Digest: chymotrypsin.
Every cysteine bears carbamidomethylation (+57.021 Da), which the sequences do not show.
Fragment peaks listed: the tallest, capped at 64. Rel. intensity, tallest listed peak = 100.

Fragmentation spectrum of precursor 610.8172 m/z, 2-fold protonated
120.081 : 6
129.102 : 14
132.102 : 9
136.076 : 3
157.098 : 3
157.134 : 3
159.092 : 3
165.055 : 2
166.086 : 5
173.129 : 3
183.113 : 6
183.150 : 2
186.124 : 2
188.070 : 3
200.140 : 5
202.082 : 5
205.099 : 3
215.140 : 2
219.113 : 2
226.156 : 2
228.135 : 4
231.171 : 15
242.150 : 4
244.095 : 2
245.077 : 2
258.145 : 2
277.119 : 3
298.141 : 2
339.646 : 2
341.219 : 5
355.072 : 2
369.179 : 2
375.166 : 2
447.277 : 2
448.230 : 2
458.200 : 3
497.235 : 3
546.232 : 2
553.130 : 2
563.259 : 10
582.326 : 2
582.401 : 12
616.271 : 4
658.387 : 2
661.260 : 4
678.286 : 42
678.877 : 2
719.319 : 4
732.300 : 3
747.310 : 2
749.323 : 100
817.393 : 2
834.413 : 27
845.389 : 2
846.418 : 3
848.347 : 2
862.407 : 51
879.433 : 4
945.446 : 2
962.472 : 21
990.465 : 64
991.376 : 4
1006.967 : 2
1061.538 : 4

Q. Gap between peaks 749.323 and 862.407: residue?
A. The peaks are 113.084 apart, matching leucine or isoleucine (L/I) with residue mass 113.084.

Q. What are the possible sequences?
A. RQYDDAIQVL
P(correct): 0.99
Also possible: none in contention

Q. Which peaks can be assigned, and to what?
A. b6 (749.323), b8 (990.465), b7 (862.407), b5 (678.286), a7 (834.413), a8 (962.472), y2 (231.171), b4 (563.259), y1 (132.102), internal QV-CO (200.140), y3-H2O (341.219), internal IQ (242.150), b5-NH3 (661.260), internal QV (228.135), imm(Y) (136.076), b6-NH3 (732.300), b6^2 (375.166), b7-NH3 (845.389), b4-NH3 (546.232), b5^2 (339.646), b3 (448.230)

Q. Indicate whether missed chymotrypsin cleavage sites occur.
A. Yes; the enzyme missed 1, after Y3.

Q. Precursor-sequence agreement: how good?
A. The m/z should be 610.8171 in theory, so the error is +0.1 ppm.